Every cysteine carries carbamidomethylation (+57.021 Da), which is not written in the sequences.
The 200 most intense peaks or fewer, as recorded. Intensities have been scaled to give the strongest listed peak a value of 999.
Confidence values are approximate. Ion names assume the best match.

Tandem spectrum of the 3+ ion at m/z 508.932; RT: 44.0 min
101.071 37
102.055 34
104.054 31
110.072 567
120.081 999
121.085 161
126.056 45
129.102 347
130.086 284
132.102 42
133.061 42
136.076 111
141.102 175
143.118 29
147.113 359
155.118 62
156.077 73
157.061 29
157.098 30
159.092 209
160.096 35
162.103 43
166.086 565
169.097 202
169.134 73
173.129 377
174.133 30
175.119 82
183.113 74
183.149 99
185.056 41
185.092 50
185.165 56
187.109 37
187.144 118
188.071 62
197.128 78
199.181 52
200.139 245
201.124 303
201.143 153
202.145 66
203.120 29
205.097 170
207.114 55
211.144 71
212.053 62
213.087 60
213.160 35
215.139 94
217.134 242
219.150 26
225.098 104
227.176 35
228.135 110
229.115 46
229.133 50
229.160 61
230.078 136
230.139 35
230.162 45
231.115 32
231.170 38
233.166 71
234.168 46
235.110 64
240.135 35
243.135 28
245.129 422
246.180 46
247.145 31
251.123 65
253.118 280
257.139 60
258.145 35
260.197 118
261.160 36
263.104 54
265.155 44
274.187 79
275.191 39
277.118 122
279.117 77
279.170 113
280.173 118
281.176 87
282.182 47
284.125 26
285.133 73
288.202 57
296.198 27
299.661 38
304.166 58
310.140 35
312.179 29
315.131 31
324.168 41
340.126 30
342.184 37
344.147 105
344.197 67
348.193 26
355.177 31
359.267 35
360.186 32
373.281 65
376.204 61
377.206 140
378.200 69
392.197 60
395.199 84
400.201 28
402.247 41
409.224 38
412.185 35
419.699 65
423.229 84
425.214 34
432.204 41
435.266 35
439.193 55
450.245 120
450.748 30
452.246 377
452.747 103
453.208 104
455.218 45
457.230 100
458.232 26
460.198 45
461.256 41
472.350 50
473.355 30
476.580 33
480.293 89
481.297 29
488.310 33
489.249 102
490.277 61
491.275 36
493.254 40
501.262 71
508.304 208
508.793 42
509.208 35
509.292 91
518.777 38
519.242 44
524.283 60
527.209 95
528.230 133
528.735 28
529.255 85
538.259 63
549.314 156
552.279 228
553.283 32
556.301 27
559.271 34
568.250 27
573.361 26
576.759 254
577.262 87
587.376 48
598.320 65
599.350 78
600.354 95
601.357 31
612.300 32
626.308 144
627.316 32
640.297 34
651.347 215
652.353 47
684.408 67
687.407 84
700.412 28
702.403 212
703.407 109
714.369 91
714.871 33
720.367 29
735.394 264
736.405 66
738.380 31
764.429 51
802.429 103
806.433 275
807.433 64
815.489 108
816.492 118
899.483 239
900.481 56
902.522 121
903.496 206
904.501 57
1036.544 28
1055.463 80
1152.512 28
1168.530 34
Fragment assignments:
147.113 y1
260.197 y2
373.281 y3
187.144 y3^2+
488.310 y4
687.407 y6
802.429 y7
899.483 y8
450.245 y8^2+
1036.544 y9
518.777 y9^2+
714.369 y12^2+
476.580 y12^3+
342.184 b3
489.249 b4
626.308 b5
419.699 b7^2+
455.218 b8^2+
519.242 b9^2+
1152.512 b10
576.759 b10^2+
129.102 y1-H2O
130.086 y1-NH3
324.168 b3-H2O
568.250 b10-NH3^2+
461.256 a4
284.125 internal-PDA
315.131 internal-DAQ
392.197 internal-PFF
412.185 internal-PDAQ
432.204 internal-FFH
527.209 internal-PDAQD
529.255 internal-PFFH
640.297 internal-PDAQDL
101.071 Q immonium
110.072 H immonium
120.081 F immonium
121.085 F immonium 13C
450.748 y8^2+ 13C
577.262 b10^2+ 13C
627.316 b5 13C
714.871 y12^2+ 13C
900.481 y8 13C
Shortlist:
  PPFFHPDAQDLLK | 98%
Calculated mass: 1523.7773 Da
Intensity explained: 28%
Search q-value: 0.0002
Protein: cAMP-dependent protein kinase type 3 (TPK3, P05986)
Protein positions: 303-315

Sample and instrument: The sample comes from Saccharomyces cerevisiae. Sample conditions: material: affinity-purified protein complexes from cell lysate; medium: YPD rich medium; time: grown to OD600 1.0; extract: anti-FLAG or IgG bead affinity purification, on-bead trypsin digest. Digested with trypsin. Spectra were recorded on Q Exactive HF using HCD fragmentation.